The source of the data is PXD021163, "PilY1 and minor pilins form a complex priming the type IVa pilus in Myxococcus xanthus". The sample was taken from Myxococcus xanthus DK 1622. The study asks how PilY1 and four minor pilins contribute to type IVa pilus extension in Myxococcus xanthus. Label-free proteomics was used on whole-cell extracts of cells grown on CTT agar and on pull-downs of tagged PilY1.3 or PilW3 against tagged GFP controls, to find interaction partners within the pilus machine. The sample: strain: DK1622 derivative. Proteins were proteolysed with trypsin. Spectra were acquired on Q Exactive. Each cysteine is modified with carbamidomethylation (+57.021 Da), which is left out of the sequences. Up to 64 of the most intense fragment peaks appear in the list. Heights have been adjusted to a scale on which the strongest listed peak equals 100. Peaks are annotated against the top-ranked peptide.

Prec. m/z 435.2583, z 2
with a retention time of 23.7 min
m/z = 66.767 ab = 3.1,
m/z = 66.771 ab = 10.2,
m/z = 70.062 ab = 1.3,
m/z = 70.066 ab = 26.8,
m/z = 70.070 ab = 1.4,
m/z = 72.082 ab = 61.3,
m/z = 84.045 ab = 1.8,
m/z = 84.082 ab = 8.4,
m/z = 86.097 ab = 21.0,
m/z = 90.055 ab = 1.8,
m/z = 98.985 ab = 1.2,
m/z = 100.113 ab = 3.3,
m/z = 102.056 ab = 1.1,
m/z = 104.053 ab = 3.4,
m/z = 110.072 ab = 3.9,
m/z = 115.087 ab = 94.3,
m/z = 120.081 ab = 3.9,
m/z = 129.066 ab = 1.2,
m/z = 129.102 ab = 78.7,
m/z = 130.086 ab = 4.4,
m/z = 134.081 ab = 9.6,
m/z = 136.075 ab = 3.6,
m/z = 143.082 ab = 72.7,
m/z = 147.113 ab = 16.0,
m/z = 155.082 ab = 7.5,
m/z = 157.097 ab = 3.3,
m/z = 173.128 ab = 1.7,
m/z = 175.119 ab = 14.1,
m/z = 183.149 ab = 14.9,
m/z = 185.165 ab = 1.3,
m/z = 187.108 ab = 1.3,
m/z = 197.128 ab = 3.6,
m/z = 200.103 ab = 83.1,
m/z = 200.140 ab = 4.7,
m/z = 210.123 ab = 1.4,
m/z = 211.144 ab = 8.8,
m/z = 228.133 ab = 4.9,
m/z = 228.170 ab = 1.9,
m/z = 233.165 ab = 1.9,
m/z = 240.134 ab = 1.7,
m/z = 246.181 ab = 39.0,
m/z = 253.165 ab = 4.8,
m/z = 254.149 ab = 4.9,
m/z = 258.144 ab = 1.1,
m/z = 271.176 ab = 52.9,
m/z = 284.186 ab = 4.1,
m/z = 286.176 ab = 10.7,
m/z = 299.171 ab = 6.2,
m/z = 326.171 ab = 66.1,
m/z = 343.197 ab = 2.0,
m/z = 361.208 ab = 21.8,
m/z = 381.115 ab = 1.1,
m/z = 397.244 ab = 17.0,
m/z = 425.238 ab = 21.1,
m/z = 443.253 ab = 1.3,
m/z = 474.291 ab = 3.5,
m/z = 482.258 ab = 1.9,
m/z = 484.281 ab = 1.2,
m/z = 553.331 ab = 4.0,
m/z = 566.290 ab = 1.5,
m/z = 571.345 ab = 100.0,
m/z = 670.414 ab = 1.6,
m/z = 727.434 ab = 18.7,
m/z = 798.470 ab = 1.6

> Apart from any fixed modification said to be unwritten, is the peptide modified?
Modifications to report: none.

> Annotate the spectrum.
147.113 = y1 +K | 246.181 = y2 +V | 361.208 = y3 +D | 474.291 = y4 +I | 571.345 = y5 +P | 286.176 = y5(2+) | 670.414 = y6 +V | 727.434 = y7 +G | 798.470 = y8 +A | 143.082 = b2 +AA | 200.103 = b3 +G | 299.171 = b4 +V | 129.102 = y1-H2O | 130.086 = y1-NH3 | 228.170 = y2-H2O | 343.197 = y3-H2O | 553.331 = y5-H2O | 115.087 = a2 | 271.176 = a4 | 129.066 = internal AG | 157.097 = internal GV | 183.149 = internal PI-CO | 197.128 = internal VP | 211.144 = internal PI | 228.133 = internal AGV | 254.149 = internal GVP | 326.171 = internal PID | 425.238 = internal VPID | 70.066 = imm(P) | 72.082 = imm(V) | 84.082 = imm(K-NH3) | 86.097 = imm(L/I)

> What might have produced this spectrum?
- AAGVPIDVK (prob. 99%)

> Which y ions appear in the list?
y1, y2, y3, y4, y5, y6, y7 and y8.

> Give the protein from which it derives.
Phospholipase/carboxylesterase family protein (MXAN_5251, Q1D1S0), residues 207 to 215.

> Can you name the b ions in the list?
b2, b3 and b4.

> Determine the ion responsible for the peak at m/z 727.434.
It is y7 at m/z 727.434: the last 7 residues (GVPIDVK), charge 1+.